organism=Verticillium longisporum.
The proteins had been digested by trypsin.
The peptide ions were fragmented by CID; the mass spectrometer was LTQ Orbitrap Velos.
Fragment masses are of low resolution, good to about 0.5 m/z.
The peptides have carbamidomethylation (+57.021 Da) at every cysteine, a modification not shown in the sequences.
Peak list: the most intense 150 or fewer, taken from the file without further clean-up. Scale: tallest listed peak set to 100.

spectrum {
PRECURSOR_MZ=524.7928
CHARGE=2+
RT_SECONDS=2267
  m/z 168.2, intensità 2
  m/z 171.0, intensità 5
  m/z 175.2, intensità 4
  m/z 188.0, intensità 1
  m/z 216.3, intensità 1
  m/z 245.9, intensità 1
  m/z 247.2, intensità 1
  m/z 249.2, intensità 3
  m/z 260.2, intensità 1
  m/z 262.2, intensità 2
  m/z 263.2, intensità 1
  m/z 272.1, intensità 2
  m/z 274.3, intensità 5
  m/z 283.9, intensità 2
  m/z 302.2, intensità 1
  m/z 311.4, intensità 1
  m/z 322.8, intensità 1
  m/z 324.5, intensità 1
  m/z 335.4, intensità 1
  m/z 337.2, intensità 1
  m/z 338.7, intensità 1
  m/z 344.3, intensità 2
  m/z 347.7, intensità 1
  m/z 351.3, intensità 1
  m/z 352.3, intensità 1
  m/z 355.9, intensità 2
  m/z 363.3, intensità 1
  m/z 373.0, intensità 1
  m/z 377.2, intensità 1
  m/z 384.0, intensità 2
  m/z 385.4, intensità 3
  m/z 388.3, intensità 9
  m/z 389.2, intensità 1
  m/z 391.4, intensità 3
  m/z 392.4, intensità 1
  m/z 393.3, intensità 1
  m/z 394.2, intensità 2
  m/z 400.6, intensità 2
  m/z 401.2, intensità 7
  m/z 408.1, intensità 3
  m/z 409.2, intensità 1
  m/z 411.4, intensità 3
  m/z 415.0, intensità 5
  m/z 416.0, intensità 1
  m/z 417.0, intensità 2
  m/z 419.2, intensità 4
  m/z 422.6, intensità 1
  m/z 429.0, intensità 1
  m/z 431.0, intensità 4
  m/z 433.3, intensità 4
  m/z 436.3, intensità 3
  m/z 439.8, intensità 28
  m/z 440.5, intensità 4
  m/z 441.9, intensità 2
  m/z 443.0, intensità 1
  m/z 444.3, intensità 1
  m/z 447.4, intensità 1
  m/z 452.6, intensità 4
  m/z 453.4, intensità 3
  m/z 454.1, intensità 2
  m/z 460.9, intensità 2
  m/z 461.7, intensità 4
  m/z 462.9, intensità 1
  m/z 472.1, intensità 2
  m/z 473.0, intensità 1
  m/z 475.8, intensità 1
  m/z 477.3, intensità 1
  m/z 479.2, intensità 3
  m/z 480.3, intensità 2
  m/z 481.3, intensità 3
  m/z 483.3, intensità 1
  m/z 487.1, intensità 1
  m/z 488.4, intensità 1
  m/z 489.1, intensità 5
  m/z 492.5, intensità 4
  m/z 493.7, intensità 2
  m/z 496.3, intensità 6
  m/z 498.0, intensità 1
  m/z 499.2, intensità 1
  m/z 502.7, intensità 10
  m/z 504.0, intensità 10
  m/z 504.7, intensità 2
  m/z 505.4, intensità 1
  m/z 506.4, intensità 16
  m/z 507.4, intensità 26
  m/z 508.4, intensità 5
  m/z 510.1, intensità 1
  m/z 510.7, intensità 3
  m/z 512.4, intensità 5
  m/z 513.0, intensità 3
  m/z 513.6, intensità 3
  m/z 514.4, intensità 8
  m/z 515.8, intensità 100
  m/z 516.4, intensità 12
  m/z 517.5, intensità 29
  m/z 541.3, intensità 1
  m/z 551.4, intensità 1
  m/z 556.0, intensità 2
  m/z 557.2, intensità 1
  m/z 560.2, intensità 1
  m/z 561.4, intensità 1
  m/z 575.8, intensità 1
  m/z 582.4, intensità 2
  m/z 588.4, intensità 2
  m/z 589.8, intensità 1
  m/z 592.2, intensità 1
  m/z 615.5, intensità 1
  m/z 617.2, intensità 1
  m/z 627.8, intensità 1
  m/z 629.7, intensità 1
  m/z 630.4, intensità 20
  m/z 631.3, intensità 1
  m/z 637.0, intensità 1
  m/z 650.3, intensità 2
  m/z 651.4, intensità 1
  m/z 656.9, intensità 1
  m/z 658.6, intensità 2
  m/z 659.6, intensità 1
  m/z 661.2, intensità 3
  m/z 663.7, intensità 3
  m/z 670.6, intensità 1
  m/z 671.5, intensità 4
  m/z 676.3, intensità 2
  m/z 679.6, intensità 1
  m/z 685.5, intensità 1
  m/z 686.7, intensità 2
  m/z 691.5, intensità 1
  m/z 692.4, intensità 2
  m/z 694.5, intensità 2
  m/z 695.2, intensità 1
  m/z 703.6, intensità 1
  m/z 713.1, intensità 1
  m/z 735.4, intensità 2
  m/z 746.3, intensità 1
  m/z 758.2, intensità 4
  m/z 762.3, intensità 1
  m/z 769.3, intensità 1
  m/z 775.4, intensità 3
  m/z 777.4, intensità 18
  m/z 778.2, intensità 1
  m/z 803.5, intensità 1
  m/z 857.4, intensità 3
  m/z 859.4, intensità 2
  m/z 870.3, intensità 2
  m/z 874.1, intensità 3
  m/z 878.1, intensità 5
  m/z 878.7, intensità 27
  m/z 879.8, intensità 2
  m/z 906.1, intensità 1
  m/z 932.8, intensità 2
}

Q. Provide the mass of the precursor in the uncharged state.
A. 1047.571 Da, i.e. (m/z − 1.00728) × 2.

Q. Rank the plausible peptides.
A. AVTFLENVR
Estimated confidence: 99%

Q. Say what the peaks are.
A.
175.2  y1
274.3  y2
388.3  y3
517.5  y4
630.4  y5
777.4  y6
878.7  y7
439.8  y7²⁺
272.1  b3
419.2  b4
775.4  b7
401.2  b4-H2O
514.4  b5-H2O
515.8  parent-H2O²⁺
389.2  y3 13C
631.3  y5 13C
778.2  y6 13C
879.8  y7 13C

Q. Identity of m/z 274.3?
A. m/z 274.3 = y2; the last 2 residues (VR), charge 1+.

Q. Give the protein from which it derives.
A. Large ribosomal subunit protein uL22 (BN1708_006420, A0A0G4MKI4), residues 44 to 52 (other genes whose proteins hold it: 2).

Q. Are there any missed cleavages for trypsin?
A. The peptide contains none.

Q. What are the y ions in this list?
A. y1, y2, y3, y4, y5, y6 and y7.